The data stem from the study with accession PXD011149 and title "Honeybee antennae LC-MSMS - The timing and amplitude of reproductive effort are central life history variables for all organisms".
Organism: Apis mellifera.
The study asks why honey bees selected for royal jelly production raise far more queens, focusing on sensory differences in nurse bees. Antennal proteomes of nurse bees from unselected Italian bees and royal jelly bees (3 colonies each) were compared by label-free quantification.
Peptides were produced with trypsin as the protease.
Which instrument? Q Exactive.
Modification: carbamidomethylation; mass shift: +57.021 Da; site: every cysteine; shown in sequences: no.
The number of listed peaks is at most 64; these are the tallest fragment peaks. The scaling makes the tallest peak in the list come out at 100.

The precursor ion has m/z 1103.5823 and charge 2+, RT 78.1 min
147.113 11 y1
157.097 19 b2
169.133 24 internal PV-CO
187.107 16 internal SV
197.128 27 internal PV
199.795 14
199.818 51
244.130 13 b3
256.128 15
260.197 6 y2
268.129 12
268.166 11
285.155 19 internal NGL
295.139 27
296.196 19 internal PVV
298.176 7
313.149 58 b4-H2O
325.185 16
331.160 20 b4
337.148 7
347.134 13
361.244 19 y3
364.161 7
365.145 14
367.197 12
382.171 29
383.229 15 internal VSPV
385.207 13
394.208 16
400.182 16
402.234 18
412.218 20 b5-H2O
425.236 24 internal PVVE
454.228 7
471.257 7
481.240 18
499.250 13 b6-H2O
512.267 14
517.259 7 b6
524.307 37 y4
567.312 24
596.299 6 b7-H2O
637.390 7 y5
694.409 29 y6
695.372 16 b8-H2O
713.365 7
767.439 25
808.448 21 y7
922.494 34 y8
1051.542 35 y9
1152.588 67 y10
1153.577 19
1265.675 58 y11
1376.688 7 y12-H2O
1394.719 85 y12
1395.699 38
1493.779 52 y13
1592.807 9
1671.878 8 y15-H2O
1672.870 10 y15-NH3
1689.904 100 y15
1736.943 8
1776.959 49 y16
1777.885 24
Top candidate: VGSSVSPVVELTENNGLYTLK - 99%
Modified residues: none
Molecular formula: C97H160N24O34
Precursor error: -1.3 ppm
Stretches of unproven order: V1-G2, P7-V8